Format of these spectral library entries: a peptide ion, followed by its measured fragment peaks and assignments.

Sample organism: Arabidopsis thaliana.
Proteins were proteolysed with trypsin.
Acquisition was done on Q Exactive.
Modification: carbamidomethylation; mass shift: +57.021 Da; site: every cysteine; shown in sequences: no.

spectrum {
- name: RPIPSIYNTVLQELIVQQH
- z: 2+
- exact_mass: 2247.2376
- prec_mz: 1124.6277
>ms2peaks
395.174=12% (y3-NH3)
412.189=7% (y3)
511.259=14% (y4)
512.780=3% (b9-H2O^2)
521.789=2% (b9^2)
551.258=2%
562.320=5% (b10-H2O^2)
571.319=5% (b10^2)
624.347=6% (y5)
627.867=5% (b11^2)
636.421=1%
691.896=8% (b12^2)
720.362=4%
737.433=2% (y6)
742.417=3%
747.411=7% (b13-H2O^2)
756.416=49% (b13^2)
779.372=3%
804.961=2%
812.961=19% (b14^2)
827.483=3% (b7)
860.474=3%
869.502=6% (b15^2)
878.436=5%
919.026=2% (b16^2)
932.484=3%
941.525=2% (b8)
991.530=3%
1024.562=4% (b9-H2O)
1042.567=5% (b9)
1047.094=4% (b18^2)
1094.120=3%
1107.610=8% (y9)
1116.117=39% (precursor-NH3^2)
1141.641=28% (b10)
1177.624=5%
1201.689=7%
1254.728=26% (b11)
1382.779=9% (b12)
1511.829=36% (b13)
1596.902=7%
1624.911=36% (b14)
1710.001=42% (a15)
1737.992=84% (b15)
1809.063=63% (a16)
1837.069=100% (b16)
1937.122=24% (a17)
1965.116=95% (b17)
2065.199=27%
2093.173=86% (b18)
}
Conf.: 99%